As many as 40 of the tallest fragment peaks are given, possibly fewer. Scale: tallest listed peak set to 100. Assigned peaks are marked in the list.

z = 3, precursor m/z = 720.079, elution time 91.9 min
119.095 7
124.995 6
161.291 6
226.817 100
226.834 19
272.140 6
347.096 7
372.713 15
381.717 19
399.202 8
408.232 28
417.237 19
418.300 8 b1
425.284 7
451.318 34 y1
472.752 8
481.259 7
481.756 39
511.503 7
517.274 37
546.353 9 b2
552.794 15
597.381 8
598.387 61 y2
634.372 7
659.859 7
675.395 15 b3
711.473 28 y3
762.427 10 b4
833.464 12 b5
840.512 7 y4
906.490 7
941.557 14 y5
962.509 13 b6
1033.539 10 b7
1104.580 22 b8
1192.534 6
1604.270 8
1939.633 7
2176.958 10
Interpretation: (tmtpro)-LQESAEAALTEIFK(tmtpro) (99%)
Modifications: a TMTpro tag on the N-terminus and a TMTpro tag on K14; Matched intensity: 37%; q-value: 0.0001; Order not fixed by the main ion series: none

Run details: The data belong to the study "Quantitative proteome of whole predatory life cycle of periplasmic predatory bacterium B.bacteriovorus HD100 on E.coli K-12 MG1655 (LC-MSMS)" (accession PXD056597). Organism(s): Bdellovibrio bacteriovorus HD100. Sample details: strain: HD100 and K-12 MG1655; material: cell pellet; genotype: wild type; medium: Ca/HEPES buffer. Proteins were proteolysed with trypsin. These spectra were measured on Orbitrap Fusion Lumos.